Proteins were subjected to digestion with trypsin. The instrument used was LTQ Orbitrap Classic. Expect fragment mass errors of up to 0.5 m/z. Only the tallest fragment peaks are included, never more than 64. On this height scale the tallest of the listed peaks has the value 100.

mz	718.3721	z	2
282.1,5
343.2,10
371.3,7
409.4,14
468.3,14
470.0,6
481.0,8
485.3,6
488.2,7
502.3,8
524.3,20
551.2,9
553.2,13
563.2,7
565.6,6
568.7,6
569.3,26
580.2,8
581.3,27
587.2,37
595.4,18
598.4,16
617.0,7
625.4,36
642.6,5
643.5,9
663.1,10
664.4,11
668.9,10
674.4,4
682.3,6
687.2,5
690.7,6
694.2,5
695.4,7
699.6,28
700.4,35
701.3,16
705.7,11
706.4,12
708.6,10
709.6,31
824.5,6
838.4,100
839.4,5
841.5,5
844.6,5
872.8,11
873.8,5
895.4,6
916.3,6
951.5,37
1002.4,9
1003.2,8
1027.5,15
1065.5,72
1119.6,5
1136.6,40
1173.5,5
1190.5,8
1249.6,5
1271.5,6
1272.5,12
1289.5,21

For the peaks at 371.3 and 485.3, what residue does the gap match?
The interval measures 114.0 and matches asparagine (N), residue mass 114.0.

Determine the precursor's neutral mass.
Mass (neutral) 1434.730 Da, computed as (m/z − 1.00728) × 2.

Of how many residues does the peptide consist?
The peptide is 13 residues long.

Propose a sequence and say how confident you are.
VSLANLNEADYVK [confident, 99%]

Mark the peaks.
mz,ion
409.4,y3+
524.3,y4+
595.4,y5+
838.4,y7+
951.5,y8+
1065.5,y9+
1136.6,y10+
1249.6,y11+
625.4,y11++
668.9,y12++
371.3,b4+
485.3,b5+
598.4,b6+
841.5,b8+
1027.5,b10+
1190.5,b11+
706.4,y6-H2O+
1119.6,y10-NH3+
282.1,b3-H2O+
468.3,b5-NH3+
581.3,b6-NH3+
695.4,b7-NH3+
824.5,b8-NH3+
895.4,b9-NH3+
1173.5,b11-NH3+
343.2,a4+
709.6,p-H2O++
839.4,y7+ 13C

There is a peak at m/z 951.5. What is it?
Peak at m/z 951.5, assigned y8+: the last 8 residues (LNEADYVK), charge 1+.

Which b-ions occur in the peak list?
b4, b5, b6, b8, b10 and b11.

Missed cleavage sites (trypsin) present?
No site was missed.

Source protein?
Aspartate 4-decarboxylase (aspD, A0A6I0SUU4), residues 529 to 541; it is shared, with other genes numbering 2.